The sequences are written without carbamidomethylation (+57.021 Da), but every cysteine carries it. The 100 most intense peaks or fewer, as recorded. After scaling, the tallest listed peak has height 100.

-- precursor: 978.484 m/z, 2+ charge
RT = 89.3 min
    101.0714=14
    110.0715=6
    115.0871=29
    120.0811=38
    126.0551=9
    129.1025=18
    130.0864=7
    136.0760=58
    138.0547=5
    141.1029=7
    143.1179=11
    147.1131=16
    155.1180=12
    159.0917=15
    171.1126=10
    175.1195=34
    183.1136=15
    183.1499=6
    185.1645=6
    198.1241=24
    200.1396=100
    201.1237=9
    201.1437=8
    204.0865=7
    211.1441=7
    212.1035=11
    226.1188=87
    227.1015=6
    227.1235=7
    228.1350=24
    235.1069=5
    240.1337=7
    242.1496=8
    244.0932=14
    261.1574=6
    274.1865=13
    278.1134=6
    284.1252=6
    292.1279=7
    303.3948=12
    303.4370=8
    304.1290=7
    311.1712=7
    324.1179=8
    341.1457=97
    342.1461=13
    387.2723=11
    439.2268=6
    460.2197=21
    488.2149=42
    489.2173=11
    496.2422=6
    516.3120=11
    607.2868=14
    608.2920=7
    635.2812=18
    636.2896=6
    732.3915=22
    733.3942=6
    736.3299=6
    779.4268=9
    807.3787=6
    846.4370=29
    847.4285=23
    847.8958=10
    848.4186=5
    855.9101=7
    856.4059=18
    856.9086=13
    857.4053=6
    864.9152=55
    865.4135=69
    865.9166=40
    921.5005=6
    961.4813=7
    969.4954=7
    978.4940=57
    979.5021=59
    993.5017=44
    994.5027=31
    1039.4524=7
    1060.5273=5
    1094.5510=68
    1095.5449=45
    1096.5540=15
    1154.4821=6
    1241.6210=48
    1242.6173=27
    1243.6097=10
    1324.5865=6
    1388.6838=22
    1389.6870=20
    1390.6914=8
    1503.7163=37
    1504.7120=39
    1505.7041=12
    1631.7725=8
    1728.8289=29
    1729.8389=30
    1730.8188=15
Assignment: NIPQDFFTFNSEEIVR [confident, 99%]
Modifications: none | Theoretical neutral mass: 1954.9425 Da | Bond coverage: 13 of 15 | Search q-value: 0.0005 | Organism: Mus musculus | Precursor neutral mass: 1954.953 Da | Order taken from the database: N1-I2, S11-E12
Fragment assignments: a2 = 200.1396, PQD internal = 341.1457, y14^2 isotope = 865.4135, y9 = 1094.5510, y14^2 = 864.9152, y10 = 1241.6210, y9 isotope = 1095.5449, y8 = 993.5017, PQDF internal = 488.2149, y14^2 2nd isotope = 865.9166, y12 isotope = 1504.7120, F immonium = 120.0811, y12 = 1503.7163, y1 = 175.1195, y8 isotope = 994.5027, y14 isotope = 1729.8389, y14 = 1728.8289, y7 = 846.4370, y10 isotope = 1242.6173, b2 = 228.1350, y11 = 1388.6838, y6 = 732.3915, y11 isotope = 1389.6870, y14-NH3^2 = 856.4059, PQDFF internal = 635.2812, y9 2nd isotope = 1096.5540, Q immonium = 101.0714, y2 = 274.1865, PQD internal isotope = 342.1461, y14-NH3^2 isotope = 856.9086, y12 2nd isotope = 1505.7041, y3 = 387.2723, y4 = 516.3120, PQDF internal isotope = 489.2173, y10 2nd isotope = 1243.6097, y13 = 1631.7725, a2 isotope = 201.1437, y11 2nd isotope = 1390.6914, y14-H2O^2 = 855.9101, PQDFF internal isotope = 636.2896, y6 isotope = 733.3942, y14-NH3^2 2nd isotope = 857.4053, y13-H2O^2 = 807.3787, PQDFFT internal = 736.3299

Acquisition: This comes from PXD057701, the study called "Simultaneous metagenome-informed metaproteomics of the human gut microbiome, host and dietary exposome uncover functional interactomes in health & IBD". The study covers Homo sapiens and Mus musculus. The protease here was trypsin. The method of fragmentation was HCD.